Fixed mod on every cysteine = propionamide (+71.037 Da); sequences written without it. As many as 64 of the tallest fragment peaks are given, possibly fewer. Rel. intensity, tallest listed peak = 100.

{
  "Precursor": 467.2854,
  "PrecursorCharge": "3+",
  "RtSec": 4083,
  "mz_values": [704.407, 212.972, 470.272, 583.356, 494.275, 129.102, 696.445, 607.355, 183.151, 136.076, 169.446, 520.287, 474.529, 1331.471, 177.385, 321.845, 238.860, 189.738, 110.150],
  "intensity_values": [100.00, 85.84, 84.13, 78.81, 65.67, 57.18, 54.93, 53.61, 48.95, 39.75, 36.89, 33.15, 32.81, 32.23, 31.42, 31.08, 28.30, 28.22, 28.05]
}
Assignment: VRVDLLPLYVGR (confidence 90%)
Formula: C65H110N18O16 | Monoisotopic mass: 1398.8347 Da | Error: -0.2 ppm | Matched intensity: 50% | Cleavages seen: 5 of 11 | Observed mass: 1398.834 Da
Fragment assignments:
136.076: immonium Y
470.272: b4
494.275: y4
583.356: b5
607.355: y5
696.445: b6
704.407: y6

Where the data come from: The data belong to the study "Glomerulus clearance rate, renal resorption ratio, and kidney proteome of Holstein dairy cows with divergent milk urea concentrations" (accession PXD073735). Source species: Bos taurus. Sample details: strain: German Holstein; material: kidney cortex and medulla; medium: total mixed ration, 15% crude protein. enzyme=trypsin. Instrument | Q Exactive HF.